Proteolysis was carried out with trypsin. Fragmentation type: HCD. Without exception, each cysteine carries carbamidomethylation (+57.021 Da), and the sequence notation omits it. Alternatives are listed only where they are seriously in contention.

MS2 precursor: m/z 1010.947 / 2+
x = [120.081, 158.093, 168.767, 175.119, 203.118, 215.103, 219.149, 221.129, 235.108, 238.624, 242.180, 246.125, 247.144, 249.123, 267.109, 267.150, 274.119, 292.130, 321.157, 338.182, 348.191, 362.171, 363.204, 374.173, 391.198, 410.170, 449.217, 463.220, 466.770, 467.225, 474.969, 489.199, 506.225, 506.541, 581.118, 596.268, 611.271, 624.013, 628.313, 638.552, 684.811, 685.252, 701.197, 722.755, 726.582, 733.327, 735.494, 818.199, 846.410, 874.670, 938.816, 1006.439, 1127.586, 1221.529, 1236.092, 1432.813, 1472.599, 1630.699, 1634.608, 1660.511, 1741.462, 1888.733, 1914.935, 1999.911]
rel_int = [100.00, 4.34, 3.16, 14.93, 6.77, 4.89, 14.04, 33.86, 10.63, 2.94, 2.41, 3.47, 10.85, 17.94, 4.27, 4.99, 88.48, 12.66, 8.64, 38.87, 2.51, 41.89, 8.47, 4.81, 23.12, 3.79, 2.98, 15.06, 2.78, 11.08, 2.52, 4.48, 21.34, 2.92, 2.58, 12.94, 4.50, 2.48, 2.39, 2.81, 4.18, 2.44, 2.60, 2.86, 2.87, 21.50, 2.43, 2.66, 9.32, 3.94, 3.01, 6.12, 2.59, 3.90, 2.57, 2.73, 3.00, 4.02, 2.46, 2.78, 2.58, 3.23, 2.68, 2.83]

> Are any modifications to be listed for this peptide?
Yes: carbamylation on the N-terminus.

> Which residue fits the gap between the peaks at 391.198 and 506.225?
Gap of 115.027 observed, consistent with residue mass 115.027 for aspartate (D).

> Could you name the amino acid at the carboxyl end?
That is arginine (R).

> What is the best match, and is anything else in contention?
[+43.0058]-TFVDFFSQCLHEEYR (confidence 0.99)

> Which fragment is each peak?
120.08 imm. F | 158.09 y1-NH3 | 175.12 y1 | 215.10 internal VD | 219.15 internal FV-CO | 235.11 internal FS | 247.14 internal FV | 267.11 internal HE | 274.12 b2-H2O | 292.13 b2 | 321.16 y2-NH3 | 338.18 y2 | 362.17 internal FVD | 363.20 a3 | 391.20 b3 | 410.17 internal DFF | 449.22 y3-H2O | 467.23 y3 | 506.23 b4 | 596.27 y4 | 611.27 y9^2 | 684.81 y10^2 | 733.33 y5 | 846.41 y6 | 1006.44 y7 | 1221.53 y9 | 1630.70 y12

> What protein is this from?
Very-long-chain 3-oxoacyl-CoA reductase (HSD17B12, Q53GQ0), residues 207 to 221.

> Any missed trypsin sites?
None were missed.

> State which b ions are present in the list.
b2, b3 and b4.